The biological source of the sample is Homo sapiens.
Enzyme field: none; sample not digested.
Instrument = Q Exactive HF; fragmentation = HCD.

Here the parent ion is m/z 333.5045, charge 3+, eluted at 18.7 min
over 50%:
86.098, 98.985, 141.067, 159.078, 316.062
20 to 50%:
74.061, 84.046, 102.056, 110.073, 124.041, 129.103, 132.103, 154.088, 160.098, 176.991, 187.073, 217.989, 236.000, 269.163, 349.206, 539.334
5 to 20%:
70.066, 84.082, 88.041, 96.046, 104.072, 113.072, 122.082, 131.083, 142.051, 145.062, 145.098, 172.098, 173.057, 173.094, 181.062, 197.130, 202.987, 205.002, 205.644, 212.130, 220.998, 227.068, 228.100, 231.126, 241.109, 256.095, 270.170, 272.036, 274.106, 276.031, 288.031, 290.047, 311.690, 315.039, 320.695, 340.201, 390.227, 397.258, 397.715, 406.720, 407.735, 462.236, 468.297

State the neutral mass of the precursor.
Applying (m/z − 1.00728) × 3 yields 997.492 Da.

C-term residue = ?
Leucine or isoleucine, symbol L/I.

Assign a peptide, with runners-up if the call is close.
{"GEDGTAAKHL": "99%"}

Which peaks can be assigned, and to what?
mz,ion
74.061,T immonium
84.046,E-H2O immonium
84.082,K-NH3 immonium
86.098,L/I immonium
88.041,D immonium
102.056,E immonium
110.073,H immonium
132.103,y1+
159.078,a2+
187.073,b2+
269.163,y2+
270.170,y5++
274.106,a3+
311.690,y6-H2O++
320.695,y6++
340.201,y7-H2O++
349.206,y7++
397.258,y3+
397.715,y8-H2O++
406.720,y8++
462.236,y9-H2O++
468.297,y4+
539.334,y5+

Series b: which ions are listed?
b2.

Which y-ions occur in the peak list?
y1, y2, y3, y4, y5, y6, y7 and y8.

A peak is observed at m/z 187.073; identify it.
The ion at m/z 187.073 is b2+, corresponding to the first 2 residues (GE), charge 1+.